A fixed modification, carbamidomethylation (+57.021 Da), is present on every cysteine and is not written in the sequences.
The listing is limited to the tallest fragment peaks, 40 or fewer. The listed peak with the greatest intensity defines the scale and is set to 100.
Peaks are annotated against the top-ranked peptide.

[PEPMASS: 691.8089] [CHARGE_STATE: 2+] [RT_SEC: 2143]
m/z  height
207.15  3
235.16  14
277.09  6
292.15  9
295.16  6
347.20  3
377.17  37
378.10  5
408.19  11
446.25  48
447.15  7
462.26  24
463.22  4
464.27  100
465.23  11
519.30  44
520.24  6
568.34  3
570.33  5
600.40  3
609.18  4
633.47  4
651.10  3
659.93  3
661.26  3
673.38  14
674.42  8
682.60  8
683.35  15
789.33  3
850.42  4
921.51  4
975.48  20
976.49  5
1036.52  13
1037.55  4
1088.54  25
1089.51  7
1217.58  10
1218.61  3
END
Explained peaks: 295.16 -> y2; 408.19 -> y3; 850.42 -> y7; 921.51 -> y8; 1036.52 -> y9; 347.20 -> b2; 462.26 -> b3; 661.26 -> b5; 789.33 -> b6; 975.48 -> b8; 1088.54 -> b9; 1217.58 -> b10; 277.09 -> y2-18; 463.22 -> b3 isotope; 976.49 -> b8 isotope; 1037.55 -> y9 isotope; 1089.51 -> b9 isotope; 1218.61 -> b10 isotope
Proposed peptide: WCDAKQSVIEM(ox) 99%
Bond coverage: 8 of 10
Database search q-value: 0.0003
Source protein: Pro-epidermal growth factor (EGF, P01133)
Taxon: Homo sapiens
Observed mass: 1381.603 Da
Order taken from the database: W1-C2, S7-V8

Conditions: Source species: Homo sapiens. Sample details: method: Orbitrap Fusion Lumos, chymotrypsin digest, CID. Proteins were digested with chymotrypsin. Tandem mass spectra were obtained by CID. Fragment tolerance: 0.5 m/z.